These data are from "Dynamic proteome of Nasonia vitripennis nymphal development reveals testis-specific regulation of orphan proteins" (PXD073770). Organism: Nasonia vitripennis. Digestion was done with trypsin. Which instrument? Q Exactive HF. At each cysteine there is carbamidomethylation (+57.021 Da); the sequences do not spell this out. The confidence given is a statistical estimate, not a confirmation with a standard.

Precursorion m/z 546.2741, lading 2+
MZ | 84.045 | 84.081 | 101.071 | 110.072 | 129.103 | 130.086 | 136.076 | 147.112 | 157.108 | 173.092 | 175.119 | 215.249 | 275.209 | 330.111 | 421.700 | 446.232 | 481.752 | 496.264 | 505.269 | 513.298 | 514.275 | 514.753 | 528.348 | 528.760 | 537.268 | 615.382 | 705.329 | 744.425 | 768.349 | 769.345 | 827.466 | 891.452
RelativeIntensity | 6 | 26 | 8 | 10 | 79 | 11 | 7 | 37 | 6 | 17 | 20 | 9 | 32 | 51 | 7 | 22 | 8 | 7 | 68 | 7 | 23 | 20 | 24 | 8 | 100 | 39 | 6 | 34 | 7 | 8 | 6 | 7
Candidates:
1. EAM[+15.9949]ESGPVKK [99%]
Calculated monoisotopic mass: 1090.5329 Da; Precursor mass error: +0.7 ppm; From protein: Glutamine synthetase (A0A7M7IQ76); Residues: 125-134
Peak assignments: 84.045 immonium E-H2O, 84.081 immonium K-NH3, 129.103 y1-H2O, 130.086 y1-NH3, 147.112 y1, 173.092 a2, 275.209 y2, 330.111 b3-H2O, 446.232 y8^2, 481.752 y9^2, 514.275 prec-CH4SO^2, 528.348 y5, 537.268 prec-H2O^2, 615.382 y6, 744.425 y7, 827.466 y8-CH4SO, 891.452 y8